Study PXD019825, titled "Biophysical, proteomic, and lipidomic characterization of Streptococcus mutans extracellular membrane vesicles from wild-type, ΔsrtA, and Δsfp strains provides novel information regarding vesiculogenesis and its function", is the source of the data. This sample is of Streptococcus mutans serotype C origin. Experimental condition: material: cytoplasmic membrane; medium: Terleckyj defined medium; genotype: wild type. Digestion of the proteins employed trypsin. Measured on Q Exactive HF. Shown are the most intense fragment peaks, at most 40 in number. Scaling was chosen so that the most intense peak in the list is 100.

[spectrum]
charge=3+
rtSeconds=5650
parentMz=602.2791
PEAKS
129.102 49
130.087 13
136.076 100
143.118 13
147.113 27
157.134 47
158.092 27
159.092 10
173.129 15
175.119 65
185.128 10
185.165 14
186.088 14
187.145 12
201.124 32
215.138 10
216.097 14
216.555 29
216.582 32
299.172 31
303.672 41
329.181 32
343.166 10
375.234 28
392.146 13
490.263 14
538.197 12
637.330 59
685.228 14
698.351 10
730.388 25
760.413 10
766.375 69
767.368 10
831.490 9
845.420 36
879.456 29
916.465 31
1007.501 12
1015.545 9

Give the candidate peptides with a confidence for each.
{"M[Oxidation]FQDM[Oxidation]IGAIEFDVTR": "99%"}

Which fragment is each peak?
y6 = 766.375; y1 = 175.119; y5 = 637.330; y7 = 879.456; y3 = 375.234; y1-NH3 = 158.092; y4 = 490.263; b5 = 685.228; internal-EFD = 392.146; b4 = 538.197

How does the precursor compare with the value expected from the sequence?
Expected m/z 602.2797; deviation -0.9 ppm.

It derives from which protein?
Protein translocase subunit SecA (secA, Q8DSF0), residues 760 to 774.

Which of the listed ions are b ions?
b4 and b5.